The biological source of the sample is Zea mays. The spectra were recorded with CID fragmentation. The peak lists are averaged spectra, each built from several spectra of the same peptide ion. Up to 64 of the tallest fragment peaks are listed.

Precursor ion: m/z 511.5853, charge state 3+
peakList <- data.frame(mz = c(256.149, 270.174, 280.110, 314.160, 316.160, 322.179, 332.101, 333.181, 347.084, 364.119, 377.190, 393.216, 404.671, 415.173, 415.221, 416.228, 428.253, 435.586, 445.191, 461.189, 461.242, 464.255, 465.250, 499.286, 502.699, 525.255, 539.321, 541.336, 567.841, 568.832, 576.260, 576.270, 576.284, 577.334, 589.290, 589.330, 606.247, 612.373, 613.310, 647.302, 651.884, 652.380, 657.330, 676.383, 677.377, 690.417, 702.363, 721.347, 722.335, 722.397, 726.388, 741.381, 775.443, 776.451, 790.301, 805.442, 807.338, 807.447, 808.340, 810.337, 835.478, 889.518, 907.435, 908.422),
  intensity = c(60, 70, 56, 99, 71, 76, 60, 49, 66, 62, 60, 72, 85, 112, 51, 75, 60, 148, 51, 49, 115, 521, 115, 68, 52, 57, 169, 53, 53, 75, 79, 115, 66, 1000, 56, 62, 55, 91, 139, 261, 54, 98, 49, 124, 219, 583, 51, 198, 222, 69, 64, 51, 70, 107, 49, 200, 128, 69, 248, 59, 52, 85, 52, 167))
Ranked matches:
* VVDLADIC(+57.02)AN(+0.98)QWK, highly likely, 85%
Modified residues: carbamidomethylation on C8 and deamidation on N10 | Backbone bonds with an ion: 7 of 12 | Taxon: Zea mays
Fragment ions: b3+ at 314.16; y2-NH3+ at 316.16; y2+ at 333.18; y3+ at 461.24; y4+ at 576.28; b6+ at 613.31; y5+ at 647.30; b7+ at 726.39; y6-NH3+ at 790.30; y6+ at 807.34